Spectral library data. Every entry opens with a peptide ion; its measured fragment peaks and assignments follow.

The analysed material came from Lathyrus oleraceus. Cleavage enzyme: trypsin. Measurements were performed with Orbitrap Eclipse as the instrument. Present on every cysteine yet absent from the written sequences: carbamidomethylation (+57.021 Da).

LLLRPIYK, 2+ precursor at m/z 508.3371
84.044(9.9)
84.081(44.2) = immonium K-NH3
86.096(80.3) = immonium L/I
87.055(3.7)
88.039(3.7)
101.071(3.5)
102.055(3.4)
110.071(3.0)
115.087(2.9)
120.081(80.3)
129.066(2.8)
129.102(52.8) = y1-H2O
130.086(45.3) = y1-NH3
133.061(3.0)
136.076(65.6) = immonium Y
141.102(5.4)
143.118(4.6)
147.113(52.4) = y1
155.118(5.4)
157.097(5.9)
157.133(3.0)
169.098(3.7)
171.113(4.6)
173.129(14.5)
175.119(14.4)
177.102(2.8)
181.097(2.7)
181.134(4.0)
181.499(3.0)
183.113(9.2)
183.150(6.2) = internal PI-CO
191.118(3.2)
195.077(5.2)
197.129(3.9)
199.107(2.9)
199.181(60.0) = a2
200.139(48.9)
201.124(6.5)
204.134(2.9)
211.145(3.4) = internal PI
227.103(4.9)
227.176(18.9) = b2
228.135(15.6)
237.124(2.8)
240.135(4.2)
249.124(3.8)
253.166(5.5)
267.150(8.8)
283.145(4.9)
292.166(5.9) = y2-H2O
297.211(5.5) = b5++
299.173(7.3)
310.177(29.5) = y2
333.189(5.4)
339.756(12.4)
353.751(3.2) = b6++
395.254(4.1) = y6++
421.290(3.7)
444.221(6.5)
446.273(6.3)
451.797(17.9) = y7++
452.338(5.0)
456.250(3.7)
460.242(3.0)
476.273(2.7)
480.332(3.6) = internal LLRP
496.362(17.4) = b4
504.279(3.0)
520.314(10.6) = y4
545.342(12.3)
550.288(6.8)
565.412(2.8)
571.314(4.3)
593.414(5.7) = b5
607.284(5.6)
615.396(3.4)
617.322(3.4)
643.395(5.8)
659.392(4.6) = y5-NH3
660.370(4.0)
661.405(8.7)
668.339(4.4)
676.415(13.7) = y5
678.504(41.0) = a6
706.499(67.7) = b6
717.391(32.0)
756.477(4.3)
760.381(3.0)
771.488(6.6)
772.473(11.3) = y6-NH3
774.486(4.2)
788.427(65.1)
789.499(100.0) = y6
841.567(37.7) = a7
869.561(51.6) = b7
884.575(3.6)
886.587(5.0)
887.572(9.9)
902.581(37.8) = y7
911.498(5.7)
How sure: firm

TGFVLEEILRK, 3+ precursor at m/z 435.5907
100.112(2.0)
102.055(5.8) = immonium E
113.071(4.8)
115.086(1.7)
120.081(94.5) = immonium F
129.102(6.2) = y1-H2O
130.086(3.5) = y1-NH3
131.071(1.5)
131.081(20.3) = a2
136.075(6.8)
141.066(1.5) = b2-H2O
147.113(4.6) = y1
158.092(2.3)
159.076(17.3) = b2
175.119(11.9)
177.102(33.4) = internal GF-CO
181.524(1.9)
185.165(20.8) = internal VL-CO
197.128(3.2)
199.181(2.2)
201.124(1.6)
205.097(11.2) = internal GF
213.160(7.4) = internal VL
215.139(13.5) = internal LE-CO
219.149(37.8) = internal FV-CO
229.119(2.7)
231.149(1.7)
241.082(2.2) = internal EE-H2O
243.134(12.9) = internal LE
247.144(13.6) = internal FV
253.166(1.8)
259.093(2.8) = internal EE
259.144(5.6)
261.124(3.9)
265.194(3.8) = y4++
270.192(1.8) = internal LR
272.167(2.5)
286.189(2.5) = y2-NH3
288.135(3.2) = b3-H2O
288.203(9.6)
292.130(1.4)
303.178(2.1)
303.215(10.1) = y2
304.166(17.4) = internal GFV
306.145(14.8) = b3
315.207(1.7)
320.711(6.2) = y5-H2O++
329.716(3.1) = y5++
342.204(2.1) = internal VLE
354.162(1.9)
372.178(7.9) = internal LEE
374.208(1.9)
376.228(1.6)
377.218(3.6) = a4
383.279(1.8) = internal ILR
385.233(12.0) = y6-H2O++
387.202(2.4) = b4-H2O
394.238(8.6) = y6++
399.273(2.6) = y3-NH3
401.288(6.6)
405.214(5.8) = b4
416.299(26.7) = y3
417.241(1.6)
419.228(1.8)
432.222(1.5)
432.771(2.9)
441.771(1.8) = y7-H2O++
450.780(36.9) = y7++
471.243(1.6) = internal VLEE
485.260(1.7) = internal LEEI
490.307(1.7) = a5
500.313(21.2) = y8++
512.327(3.2)
517.296(2.0)
518.298(3.5) = b5
529.288(1.6)
529.383(29.5) = y4
530.331(10.3)
543.326(10.0)
573.850(8.4) = y9++
602.359(14.4) = y10++
640.415(5.2) = y5-H2O
641.371(8.8)
642.389(2.7)
658.425(66.4) = y5
659.374(15.2)
743.439(3.1)
754.444(5.8)
757.434(2.8)
769.457(11.9) = y6-H2O
770.445(4.6) = y6-NH3
772.456(17.0)
787.468(100.0) = y6
864.526(1.4)
871.523(3.3)
882.537(4.6) = y7-H2O
883.522(3.0) = y7-NH3
900.550(96.0) = y7
999.621(15.8) = y8
1009.593(1.5)
How sure: firm